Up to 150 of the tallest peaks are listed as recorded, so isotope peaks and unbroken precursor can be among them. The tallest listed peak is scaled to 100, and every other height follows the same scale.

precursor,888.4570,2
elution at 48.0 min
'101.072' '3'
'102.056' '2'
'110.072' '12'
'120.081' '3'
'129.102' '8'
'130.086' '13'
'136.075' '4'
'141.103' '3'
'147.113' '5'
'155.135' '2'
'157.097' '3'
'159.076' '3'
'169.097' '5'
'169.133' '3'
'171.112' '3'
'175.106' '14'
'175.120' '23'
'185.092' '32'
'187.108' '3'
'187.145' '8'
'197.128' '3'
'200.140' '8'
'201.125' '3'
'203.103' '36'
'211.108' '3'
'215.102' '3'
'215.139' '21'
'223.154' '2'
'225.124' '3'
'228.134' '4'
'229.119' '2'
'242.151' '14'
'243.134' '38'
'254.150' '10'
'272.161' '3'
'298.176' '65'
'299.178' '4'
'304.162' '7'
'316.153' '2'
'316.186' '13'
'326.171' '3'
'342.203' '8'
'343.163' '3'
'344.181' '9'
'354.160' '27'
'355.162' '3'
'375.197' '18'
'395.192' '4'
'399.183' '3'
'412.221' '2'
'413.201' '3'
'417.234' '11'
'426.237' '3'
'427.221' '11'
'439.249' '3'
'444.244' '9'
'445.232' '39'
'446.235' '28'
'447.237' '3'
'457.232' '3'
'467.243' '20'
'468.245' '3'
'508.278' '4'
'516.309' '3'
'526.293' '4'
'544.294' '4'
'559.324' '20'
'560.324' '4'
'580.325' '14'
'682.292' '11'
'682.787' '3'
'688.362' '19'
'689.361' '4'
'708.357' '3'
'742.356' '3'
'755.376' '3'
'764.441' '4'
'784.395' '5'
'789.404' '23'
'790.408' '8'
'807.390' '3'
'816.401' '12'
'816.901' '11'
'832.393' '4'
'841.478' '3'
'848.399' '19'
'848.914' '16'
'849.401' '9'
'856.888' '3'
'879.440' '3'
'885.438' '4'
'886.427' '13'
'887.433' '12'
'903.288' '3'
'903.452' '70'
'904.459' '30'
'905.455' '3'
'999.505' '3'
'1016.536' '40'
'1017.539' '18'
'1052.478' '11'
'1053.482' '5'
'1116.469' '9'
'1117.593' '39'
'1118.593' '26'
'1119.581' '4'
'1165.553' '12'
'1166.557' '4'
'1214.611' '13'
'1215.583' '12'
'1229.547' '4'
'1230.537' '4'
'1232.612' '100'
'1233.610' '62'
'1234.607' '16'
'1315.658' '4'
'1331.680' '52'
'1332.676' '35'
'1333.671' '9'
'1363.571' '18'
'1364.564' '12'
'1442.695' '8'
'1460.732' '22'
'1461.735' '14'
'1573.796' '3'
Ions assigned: 175.120: y1 +R, 304.162: y2 +E, 375.197: y3 +A, 559.324: y5 +LA, 688.362: y6 +E, 789.404: y7 +T, 903.452: y8 +N, 1016.536: y9 +L, 1117.593: y10 +T, 1232.612: y11 +D, 1331.680: y12 +V, 1460.732: y13 +Q(deam), 1573.796: y14 +L, 203.103: b2 +TT, 316.186: b3 +L, 445.232: b4 +Q(deam), 544.294: b5 +V, 885.438: y8-H2O, 886.427: y8-NH3, 999.505: y9-NH3, 1214.611: y11-H2O, 1215.583: y11-NH3, 1442.695: y13-H2O, 185.092: b2-H2O, 298.176: b3-H2O, 427.221: b4-H2O, 526.293: b5-H2O, 742.356: b7-H2O, 175.106: a2, 417.234: a4, 879.440: parent-H2O(2+), 187.108: internal VD-CO, 187.145: internal TL-CO, 197.128: internal TL-H2O, 200.140: internal LN-CO, 201.125: internal Q(deam)V-CO, 215.102: internal VD, 215.139: internal TL, 228.134: internal LN, 229.119: internal Q(deam)V, 243.134: internal LQ(deam), 316.153: internal VDT, 326.171: internal TLQ(deam)-H2O, 342.203: internal LQ(deam)V, 344.181: internal TLQ(deam), 457.232: internal LQ(deam)VD, 102.056: Imm-E, 299.178: b3-H2O 13C, 560.324: y5 13C, 689.361: y6 13C, 790.408: y7 13C, 887.433: y8-NH3 13C, 904.459: y8 13C, 905.455: y8 13C2, 1017.539: y9 13C, 1118.593: y10 13C, 1233.610: y11 13C, 1234.607: y11 13C2, 1332.676: y12 13C, 1333.671: y12 13C2, 1461.735: y13 13C
Sequence: TTLQ(deam)VDTLNTELAAER
Probability correct: 0.99
Not ruled out: n/a
Theoretical neutral mass: 1774.8949 Da
Mass error: +2.6 ppm
Intensity explained: 71%
Bonds covered: 13 of 15
From protein: Myosin-10 (Myh10, Q61879)
Residues: 1762-1777
Taxon: Mus musculus
Neutral mass: 1774.899 Da
Order not fixed by the main ion series: L12-A13

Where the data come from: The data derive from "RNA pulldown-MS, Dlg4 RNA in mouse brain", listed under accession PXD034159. The sample analysed here came from Mus musculus. Conditions of this sample: material: brain lysate; extract: RNA pulldown eluate (biotin elution). Protein digestion was performed with trypsin. The instrument in this experiment was Q Exactive HF.